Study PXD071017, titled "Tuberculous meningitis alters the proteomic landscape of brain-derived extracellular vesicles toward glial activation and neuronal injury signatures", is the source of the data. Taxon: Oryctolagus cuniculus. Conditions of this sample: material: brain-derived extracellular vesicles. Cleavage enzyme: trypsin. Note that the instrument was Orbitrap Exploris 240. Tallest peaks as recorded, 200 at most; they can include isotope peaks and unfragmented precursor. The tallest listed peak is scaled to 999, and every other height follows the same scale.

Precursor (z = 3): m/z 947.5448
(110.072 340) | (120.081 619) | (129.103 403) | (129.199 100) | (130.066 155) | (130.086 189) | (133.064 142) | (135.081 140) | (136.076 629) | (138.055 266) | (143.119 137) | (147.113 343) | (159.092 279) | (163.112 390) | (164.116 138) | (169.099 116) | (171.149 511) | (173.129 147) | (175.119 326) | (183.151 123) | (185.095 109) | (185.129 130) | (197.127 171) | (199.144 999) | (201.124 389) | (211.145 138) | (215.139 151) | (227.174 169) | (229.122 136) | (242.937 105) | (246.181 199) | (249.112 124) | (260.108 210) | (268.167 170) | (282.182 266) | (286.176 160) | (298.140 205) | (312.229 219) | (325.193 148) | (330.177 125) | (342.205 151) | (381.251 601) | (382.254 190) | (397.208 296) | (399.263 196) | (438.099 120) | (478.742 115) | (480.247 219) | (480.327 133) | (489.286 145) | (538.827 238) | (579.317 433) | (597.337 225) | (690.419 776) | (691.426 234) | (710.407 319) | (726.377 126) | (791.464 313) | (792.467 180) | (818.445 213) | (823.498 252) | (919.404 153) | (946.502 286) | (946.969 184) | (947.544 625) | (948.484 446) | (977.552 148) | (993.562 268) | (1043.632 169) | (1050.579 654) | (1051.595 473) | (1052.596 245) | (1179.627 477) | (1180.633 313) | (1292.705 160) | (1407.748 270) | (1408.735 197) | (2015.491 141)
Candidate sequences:
1) VVLSVPAEVTVILLDIEGTTTPISFVK (confidence 99%)
Chemical formula: C132H222N28O40; Theoretical neutral mass: 2839.6198 Da; Error: -2.5 ppm; Intensity explained: 54%; Cleavages seen: 13 of 26; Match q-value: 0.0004; Protein match: Enolase-phosphatase E1 (ENOPH1, G1T659); Location: 2-28; Order not shown by the fragments: V5-L14, P22-S24
Matched peaks: 147.113 y1; 246.181 y2; 197.127 y3++; 690.419 y6; 791.464 y7; 993.562 y9; 1050.579 y10; 1179.627 y11; 1292.705 y12; 1407.748 y13; 199.144 b2; 312.229 b3; 399.263 b4; 129.103 y1-H2O; 130.086 y1-NH3; 381.251 b4-H2O; 480.327 b5-H2O; 977.552 b10-H2O; 171.149 a2; 947.544 parent+++; 169.099 internal-PA; 173.129 internal-LS-CO; 183.151 internal-PI-CO; 201.124 internal-LS; 211.145 internal-PI; 227.174 internal-IL; 268.167 internal-VPA; 298.140 internal-PAE; 342.205 internal-LLD; 397.208 internal-VPAE; 120.081 F immonium; 382.254 b4-H2O 13C; 691.426 y6 13C; 792.467 y7 13C; 1180.633 y11 13C